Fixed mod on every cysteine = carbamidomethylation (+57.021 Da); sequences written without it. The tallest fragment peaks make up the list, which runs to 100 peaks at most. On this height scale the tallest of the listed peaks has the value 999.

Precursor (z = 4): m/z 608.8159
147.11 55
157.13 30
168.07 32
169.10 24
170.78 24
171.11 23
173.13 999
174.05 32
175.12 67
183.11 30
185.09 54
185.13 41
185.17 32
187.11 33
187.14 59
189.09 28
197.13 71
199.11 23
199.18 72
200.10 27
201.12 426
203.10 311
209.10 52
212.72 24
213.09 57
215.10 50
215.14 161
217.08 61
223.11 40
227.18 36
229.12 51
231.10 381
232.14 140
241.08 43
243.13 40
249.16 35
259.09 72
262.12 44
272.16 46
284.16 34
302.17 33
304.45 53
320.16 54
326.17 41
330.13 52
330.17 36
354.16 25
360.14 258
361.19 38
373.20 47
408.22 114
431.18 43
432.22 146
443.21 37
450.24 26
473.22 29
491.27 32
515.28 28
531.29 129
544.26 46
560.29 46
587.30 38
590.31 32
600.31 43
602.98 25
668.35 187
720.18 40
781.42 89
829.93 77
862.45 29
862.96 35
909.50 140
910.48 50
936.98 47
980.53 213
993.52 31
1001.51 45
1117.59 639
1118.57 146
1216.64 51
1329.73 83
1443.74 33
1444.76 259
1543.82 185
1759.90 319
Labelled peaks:
m/z 175.12: y(1)+ +R
m/z 232.14: y(2)+ +G
m/z 361.19: y(3)+ +E
m/z 432.22: y(4)+ +A
m/z 531.29: y(5)+ +V
m/z 668.35: y(6)+ +H
m/z 781.42: y(7)+ +I
m/z 909.50: y(8)+ +Q
m/z 980.53: y(9)+ +A
m/z 1117.59: y(10)+ +H
m/z 373.20: y(10)+++
m/z 1216.64: y(11)+ +V
m/z 1329.73: y(12)+ +L
m/z 1444.76: y(13)+ +D
m/z 1543.82: y(14)+ +V
m/z 515.28: y(14)+++
m/z 829.93: y(15)++ +D
m/z 1759.90: y(16)+ +T
m/z 587.30: y(16)+++
m/z 936.98: y(17)++ +I
m/z 1001.51: y(18)++ +E
m/z 201.12: b(2)+ +TV
m/z 302.17: b(3)+ +T
m/z 326.17: y(6)-NH3++
m/z 600.31: y(11)-NH3++
m/z 183.11: b(2)-H2O+
m/z 284.16: b(3)-H2O+
m/z 173.13: a(2)+
m/z 171.11: internal VA
m/z 187.11: internal DV-CO
m/z 187.14: internal IT-CO
m/z 189.09: internal TD-CO
m/z 197.13: internal IT-H2O
m/z 200.10: internal AQ
m/z 203.10: internal TE-CO
m/z 209.10: internal HA
m/z 213.09: internal TE-H2O
m/z 215.10: internal DV
m/z 215.14: internal IT
m/z 217.08: internal TD
m/z 229.12: internal DL
m/z 231.10: internal TE
m/z 241.08: internal EE-H2O
m/z 243.13: internal EI
m/z 259.09: internal EE
m/z 330.13: internal DVD
m/z 360.14: internal TEE
m/z 431.18: internal TDVD
m/z 443.21: internal DVDL
m/z 450.24: internal HAQI
Top candidate: TVTEEITDVDLVHAQIHVAEGR
How sure: 0.99
Close rivals: nothing close
Modifications: none; Molecular formula: C104H170N30O37; Theoretical neutral mass: 2431.2343 Da; Cleavages seen: 20 of 21; Specificity: one end was not made by the enzyme

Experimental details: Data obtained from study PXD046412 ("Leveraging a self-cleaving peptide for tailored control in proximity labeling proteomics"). The biological source of the sample is Homo sapiens. Proteins were digested with trypsin. Spectra from Q Exactive HF. These are deconvoluted peaks, so an ion of higher charge, the precursor included, can appear at its 1+ m/z.